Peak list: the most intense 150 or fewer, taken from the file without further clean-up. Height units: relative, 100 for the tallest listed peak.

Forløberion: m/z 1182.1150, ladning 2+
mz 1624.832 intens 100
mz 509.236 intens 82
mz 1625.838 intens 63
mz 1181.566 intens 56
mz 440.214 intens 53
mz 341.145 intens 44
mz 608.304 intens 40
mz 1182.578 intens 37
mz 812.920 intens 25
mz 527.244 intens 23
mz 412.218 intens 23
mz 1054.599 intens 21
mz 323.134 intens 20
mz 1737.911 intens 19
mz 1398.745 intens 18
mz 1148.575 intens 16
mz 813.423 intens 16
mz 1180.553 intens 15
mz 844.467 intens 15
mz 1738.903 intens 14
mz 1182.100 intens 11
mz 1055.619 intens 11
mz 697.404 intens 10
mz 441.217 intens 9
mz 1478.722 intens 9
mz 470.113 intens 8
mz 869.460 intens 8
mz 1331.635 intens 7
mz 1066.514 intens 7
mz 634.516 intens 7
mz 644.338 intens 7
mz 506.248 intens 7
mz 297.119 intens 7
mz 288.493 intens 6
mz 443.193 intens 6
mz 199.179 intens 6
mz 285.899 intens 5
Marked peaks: 1624.832 = y(14) | 509.236 = b(5)-H2O | 1625.838 = y(14) isotope | 440.214 = b(4) | 341.145 = b(3) | 608.304 = b(6)-H2O | 812.920 = y(14) 2+ | 527.244 = b(5) | 412.218 = a(4) | 1054.599 = y(8) | 323.134 = b(3)-H2O | 1737.911 = y(15) | 1398.745 = y(12) | 813.423 = y(14) 2+ isotope | 844.467 = y(6) | 1738.903 = y(15) isotope | 697.404 = y(5) | 441.217 = b(4) isotope | 869.460 = y(15) 2+
Assignment: [-17.0265]-QTQVSVLPEGGETPLFKQFFK
Probability: 90%
Modifications: cyclisation to pyroglutamate on the N-terminus
Formula: C111H167N25O32
Calculated monoisotopic mass: 2362.2209 Da
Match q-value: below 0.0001
Observed mass: 2362.215 Da
Order not shown by the fragments: Q1-Q3, P8-E9, G10-T13, P14-L15, K17-K21

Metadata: The analysed material came from Homo sapiens. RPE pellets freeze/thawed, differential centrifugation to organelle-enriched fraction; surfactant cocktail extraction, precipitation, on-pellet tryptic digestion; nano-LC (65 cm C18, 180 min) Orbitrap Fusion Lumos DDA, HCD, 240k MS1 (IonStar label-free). Experimental condition: material: retinal pigment epithelium, organelle-enriched fraction; clinical group: no AMD (Minnesota Grading System stage 1). Proteolysis: trypsin. Note that the instrument was Orbitrap Fusion Lumos.